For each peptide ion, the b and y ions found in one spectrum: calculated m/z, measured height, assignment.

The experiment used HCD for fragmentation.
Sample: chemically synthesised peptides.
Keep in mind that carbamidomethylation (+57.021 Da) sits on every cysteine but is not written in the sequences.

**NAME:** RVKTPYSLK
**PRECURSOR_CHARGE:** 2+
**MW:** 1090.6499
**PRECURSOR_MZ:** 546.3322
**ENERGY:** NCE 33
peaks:
147.113	100.0% y1
256.177	3.7% b2
260.197	42.3% y2
291.690	8.2% b5^2+
347.229	37.0% y3
373.221	9.9% b6^2+
384.272	13.1% b3
416.737	21.5% b7^2+
473.279	30.2% b8^2+
485.319	20.3% b4
582.372	5.3% b5
607.345	28.9% y5
708.393	6.9% y6
745.436	40.2% b6
832.468	46.9% b7
836.488	7.9% y7
935.556	8.0% y8
945.552	52.4% b8
$$$$

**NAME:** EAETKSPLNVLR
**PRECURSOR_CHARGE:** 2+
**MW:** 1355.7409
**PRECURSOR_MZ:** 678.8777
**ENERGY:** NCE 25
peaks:
175.119	10.7% y1
201.087	10.6% b2
288.203	5.0% y2
330.130	15.4% b3
387.271	3.0% y3
431.177	17.2% b4
463.793	8.8% y8^2+
501.314	3.0% y4
514.317	34.4% y9^2+
535.280	0.9% b10^2+
559.272	11.9% b5
578.838	19.2% y10^2+
614.356	25.1% y11^2+
646.304	23.8% b6
711.451	69.8% y6
798.483	100.0% y7
856.441	1.2% b8
926.578	22.0% y8
970.484	3.8% b9
1027.626	18.0% y9
1069.552	1.9% b10
1156.668	3.9% y10
1182.636	2.3% b11
$$$$

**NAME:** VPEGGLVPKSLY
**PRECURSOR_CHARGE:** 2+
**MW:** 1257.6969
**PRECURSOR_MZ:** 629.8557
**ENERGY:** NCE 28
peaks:
182.081	8.2% y1
197.128	9.6% b2
295.165	6.0% y2
326.171	6.6% b3
382.197	1.3% y3
383.193	2.1% b4
439.261	0.5% b9^2+
440.214	2.1% b5
482.777	4.8% b10^2+
510.292	1.8% y4
539.319	6.7% b11^2+
553.298	26.2% b6
580.322	100.0% y11^2+
607.345	49.1% y5
652.366	30.8% b7
706.413	9.7% y6
749.419	0.9% b8
819.497	2.3% y7
876.519	3.6% y8
877.514	4.4% b9
933.540	17.3% y9
964.546	3.5% b10
1062.583	14.4% y10
1077.630	3.0% b11
1159.636	4.0% y11
$$$$

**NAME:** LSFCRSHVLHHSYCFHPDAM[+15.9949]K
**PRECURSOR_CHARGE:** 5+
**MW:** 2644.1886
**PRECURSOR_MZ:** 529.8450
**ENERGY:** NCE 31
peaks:
147.113	47.8% y1
201.123	42.8% b2
289.136	55.9% y5^2+
294.148	13.5% y2
357.666	4.9% y6^2+
365.185	25.5% y3
444.711	9.4% b7^2+
470.197	26.3% y11^3+
480.212	13.7% y4
487.910	5.2% b12^3+
494.245	34.7% b8^2+
515.884	19.7% y12^3+
550.787	6.9% b9^2+
553.578	9.2% y13^3+
577.265	100.0% y5
586.601	12.0% y14^3+
592.747	12.2% y9^2+
619.317	21.8% b10^2+
636.263	31.8% y10^2+
687.846	10.4% b11^2+
704.792	29.0% y11^2+
714.324	13.5% y6
731.362	6.2% b12^2+
766.675	5.1% y18^3+
773.322	13.6% y12^2+
829.864	4.4% y13^2+
861.392	5.1% y7
888.414	6.4% b7
892.909	5.1% b14^2+
987.483	20.4% b8
1100.567	12.0% b9
1271.518	4.8% y10
$$$$

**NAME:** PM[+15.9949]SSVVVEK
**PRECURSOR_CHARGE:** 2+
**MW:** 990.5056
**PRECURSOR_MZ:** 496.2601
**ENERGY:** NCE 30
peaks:
147.113	70.5% y1
245.095	59.6% b2
276.155	44.5% y2
332.127	22.1% b3
375.224	30.7% y3
419.159	11.6% b4
447.734	8.8% y8^2+
474.292	12.0% y4
518.228	27.6% b5
573.361	7.0% y5
617.296	53.5% b6
660.393	14.8% y6
716.365	18.6% b7
747.425	100.0% y7
845.407	4.6% b8
894.460	48.5% y8
$$$$